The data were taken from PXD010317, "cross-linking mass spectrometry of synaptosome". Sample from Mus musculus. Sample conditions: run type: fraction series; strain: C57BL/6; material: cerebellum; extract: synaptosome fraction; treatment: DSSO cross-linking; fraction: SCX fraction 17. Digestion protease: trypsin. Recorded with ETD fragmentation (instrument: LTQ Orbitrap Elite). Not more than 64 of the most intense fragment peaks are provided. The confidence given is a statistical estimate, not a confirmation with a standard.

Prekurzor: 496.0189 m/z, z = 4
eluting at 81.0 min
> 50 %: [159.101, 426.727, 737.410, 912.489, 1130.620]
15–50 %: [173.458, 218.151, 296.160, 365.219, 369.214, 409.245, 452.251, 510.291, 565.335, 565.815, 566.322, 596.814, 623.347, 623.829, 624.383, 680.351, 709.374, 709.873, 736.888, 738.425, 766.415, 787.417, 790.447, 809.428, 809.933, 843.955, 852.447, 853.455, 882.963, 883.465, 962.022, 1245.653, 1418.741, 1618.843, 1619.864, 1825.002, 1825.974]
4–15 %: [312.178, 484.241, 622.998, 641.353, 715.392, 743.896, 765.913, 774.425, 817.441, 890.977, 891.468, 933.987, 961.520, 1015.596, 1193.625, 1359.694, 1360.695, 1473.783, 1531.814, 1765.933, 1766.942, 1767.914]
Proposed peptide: VTFSLQPKPDDNLTIHR
Reliability: 99%
Could also be: n/a
Molecular formula: C88H141N25O27
Cleavages seen: 13 of 16
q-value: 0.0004
Observed mass: 1980.046 Da
Order taken from the database: V1-T2, Q6-P7, K8-P9
Interpreted peaks:
159.10: z1
218.15: c2
296.16: z2
312.18: y2
365.22: c3
369.21: z6^2
409.25: z3
426.73: z7^2
452.25: c4
484.24: z8^2
510.29: z4
565.34: c5
565.82: c10^2
596.81: z10^2
624.38: z5+H
680.35: c12^2
709.37: z12^2
709.87: z12^2 M+1
736.89: c13^2
738.43: z6+H
765.91: z13^2
766.42: z13^2 M+1
787.42: c14^2
790.45: c7
809.43: z14^2
809.93: z14^2 M+1
843.96: c15^2
852.45: z7
853.46: z7+H
882.96: z15^2
883.47: z15^2 M+1
912.49: c16^2
1015.60: c9
1130.62: c10
1193.63: z10+H
1245.65: c11
1359.69: c12
1360.70: c12 M+1
1418.74: z12+H
1765.93: z15+H
1766.94: z15+H M+1